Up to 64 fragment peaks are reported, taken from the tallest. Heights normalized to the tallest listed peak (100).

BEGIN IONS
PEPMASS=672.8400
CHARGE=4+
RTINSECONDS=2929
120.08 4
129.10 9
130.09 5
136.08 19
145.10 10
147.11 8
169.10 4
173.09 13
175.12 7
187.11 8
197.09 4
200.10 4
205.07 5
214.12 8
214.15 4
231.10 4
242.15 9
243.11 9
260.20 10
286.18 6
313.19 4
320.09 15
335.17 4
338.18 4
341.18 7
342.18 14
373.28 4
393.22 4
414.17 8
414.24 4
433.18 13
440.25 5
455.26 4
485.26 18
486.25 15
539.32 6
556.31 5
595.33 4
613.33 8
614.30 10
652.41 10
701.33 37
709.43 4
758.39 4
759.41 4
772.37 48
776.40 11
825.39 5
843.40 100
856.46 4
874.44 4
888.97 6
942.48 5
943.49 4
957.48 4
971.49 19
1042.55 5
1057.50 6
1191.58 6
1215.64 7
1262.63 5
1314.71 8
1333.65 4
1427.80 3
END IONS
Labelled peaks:
843.40: y7
772.37: y6
701.33: y5
136.08: imm(Y)
485.26: y3
320.09: internal-GM(+15.99)D
173.09: b2
433.18: internal-GYPD
776.40: b8
614.30: y4
145.10: a2
652.41: internal-PDKVVI
242.15: internal-IQ
613.33: b7
1314.71: b13
341.18: internal-PDK
175.12: y1
1215.64: b12
539.32: internal-PDKVV
1057.50: y9
286.18: b3
942.48: y8
440.25: internal-PDKV
556.31: b6
825.39: y7-H2O
205.07: internal-GM(+15.99)
120.08: imm(F)
758.39: b8-H2O
313.19: internal-AIQ
338.18: y2
200.10: internal-QA
414.24: b4
214.15: internal-IQ-CO
595.33: b7-H2O
1427.80: b14
Rank 1: TAIQAAGYPDKVVIGM(+15.99)DVAASEFYR
Probability: 99%
Other candidates: none found
Formula: C120H186N30O38S
Monoisotopic mass: 2687.3265 Da
Bond coverage: 18 of 24
Protein match: Beta-enolase (ENO3, P13929)
Position in protein: 229-253
Species: Homo sapiens
Neutral mass: 2687.331 Da
Residues whose order the peaks leave open: T1-A2, P9-V12, G15-M16

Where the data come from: The sample was sourced from Homo sapiens. For digestion, trypsin was used. Fragmentation type: HCD.